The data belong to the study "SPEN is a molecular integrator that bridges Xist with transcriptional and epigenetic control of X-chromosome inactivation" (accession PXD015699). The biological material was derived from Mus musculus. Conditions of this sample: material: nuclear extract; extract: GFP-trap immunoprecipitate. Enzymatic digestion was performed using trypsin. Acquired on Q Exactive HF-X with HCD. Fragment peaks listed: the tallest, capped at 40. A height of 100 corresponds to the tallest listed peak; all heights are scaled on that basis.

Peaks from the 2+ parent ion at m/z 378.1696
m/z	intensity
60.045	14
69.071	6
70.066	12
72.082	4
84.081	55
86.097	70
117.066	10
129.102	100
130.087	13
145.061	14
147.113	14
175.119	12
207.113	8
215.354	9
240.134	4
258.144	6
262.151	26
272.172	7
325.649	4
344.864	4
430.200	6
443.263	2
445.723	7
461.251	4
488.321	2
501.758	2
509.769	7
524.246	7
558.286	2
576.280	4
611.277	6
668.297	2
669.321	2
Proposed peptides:
- SGSFDSR (secure)
Calculated monoisotopic mass: 754.3246 Da
Mass error: +0.1 ppm
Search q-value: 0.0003
Source protein: Zinc finger CCCH domain-containing protein 13 (Zc3h13, E9Q784)
Protein positions: 1355-1361
Organism: Mus musculus
Observed mass: 754.325 Da
Order not fixed by the main ion series: F4-D5
Annotated peaks: y2+ (262.151); b2+ (145.061); a1+ (60.045); y1+ (175.119); a2+ (117.066); y4+ (524.246); y5+ (611.277); y6-H2O++ (325.649); y6+ (668.297)